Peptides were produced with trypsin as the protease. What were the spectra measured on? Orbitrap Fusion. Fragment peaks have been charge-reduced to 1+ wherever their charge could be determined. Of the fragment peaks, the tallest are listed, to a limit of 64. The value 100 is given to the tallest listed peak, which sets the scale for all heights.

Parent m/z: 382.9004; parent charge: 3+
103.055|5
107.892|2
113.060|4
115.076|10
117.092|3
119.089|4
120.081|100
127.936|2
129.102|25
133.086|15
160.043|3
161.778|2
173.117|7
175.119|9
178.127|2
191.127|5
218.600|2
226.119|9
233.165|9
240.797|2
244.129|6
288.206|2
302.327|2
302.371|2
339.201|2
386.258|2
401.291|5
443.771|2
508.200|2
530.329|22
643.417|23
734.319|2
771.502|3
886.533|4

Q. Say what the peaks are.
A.
m/z 120.081: imm. F
m/z 175.119: y1
m/z 233.165: a2
m/z 244.129: b4-NH3 2+
m/z 288.206: y2
m/z 386.258: y6 2+
m/z 401.291: y3
m/z 443.771: y7 2+
m/z 530.329: y4
m/z 643.417: y5
m/z 771.502: y6
m/z 886.533: y7

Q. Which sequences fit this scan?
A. FLDKIELIR, 99%

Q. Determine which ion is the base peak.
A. Identity of m/z 120.081: imm. F - the immonium ion of phenylalanine.

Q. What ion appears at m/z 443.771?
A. At m/z 443.771 the ion is y7 2+, which denotes the last 7 residues (DKIELIR), charge 2+.

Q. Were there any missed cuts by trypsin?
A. 1 left uncut: after K4.